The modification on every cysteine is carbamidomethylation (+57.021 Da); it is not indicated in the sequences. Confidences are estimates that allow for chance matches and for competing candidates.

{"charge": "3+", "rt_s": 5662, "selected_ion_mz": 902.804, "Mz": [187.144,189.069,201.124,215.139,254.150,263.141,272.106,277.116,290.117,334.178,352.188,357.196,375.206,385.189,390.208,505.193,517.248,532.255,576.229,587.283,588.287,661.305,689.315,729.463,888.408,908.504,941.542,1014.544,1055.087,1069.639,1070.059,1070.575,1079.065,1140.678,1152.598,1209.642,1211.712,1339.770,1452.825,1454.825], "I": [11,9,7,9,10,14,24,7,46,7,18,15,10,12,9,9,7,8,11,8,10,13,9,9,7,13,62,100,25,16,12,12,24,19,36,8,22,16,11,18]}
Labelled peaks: y4 (390.208) | y7 (729.463) | y9 (941.542) | y10 (1069.639) | y11 (1140.678) | y12 (1211.712) | y13 (1339.770) | y17^2 (908.504) | y19^2 (1014.544) | y20^2 (1079.065) | y21^2 (1152.598) | b2 (189.069) | b3 (290.117) | y20-H2O^2 (1070.059) | b3-H2O (272.106) | b4-H2O (385.189) | b5-H2O (532.255) | b6-H2O (661.305) | int(TL-CO) (187.144) | int(TL) (215.139) | int(EPDY) (505.193) | int(PDYEA) (576.229) | int(PDYEAL) (689.315)
Shortlist: {"MGTLFEPDYEALQAAKPDLIITGGR": "highly likely"}
Modified residues: none
Formula: C121H192N30O38S
Share of listed intensity explained: 72%
From protein: Ferric siderophore ABC transporter periplasmic ferric siderophore-binding protein (MXAN_0687, Q1DEG8)
Location: 82-106
Organism: Myxococcus xanthus
Order taken from the database: M1-G2, P7-D8, Y9-L12, P17-D18, T22-R25

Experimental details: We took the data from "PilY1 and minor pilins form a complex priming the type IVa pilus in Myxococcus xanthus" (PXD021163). Organism(s): Myxococcus xanthus DK 1622. The study asks how PilY1 and four minor pilins contribute to type IVa pilus extension in Myxococcus xanthus. Label-free proteomics was used on whole-cell extracts of cells grown on CTT agar and on pull-downs of tagged PilY1.3 or PilW3 against tagged GFP controls, to find interaction partners within the pilus machine. The sample: strain: DK1622 derivative. Proteins were digested with trypsin. Recorded on Q Exactive.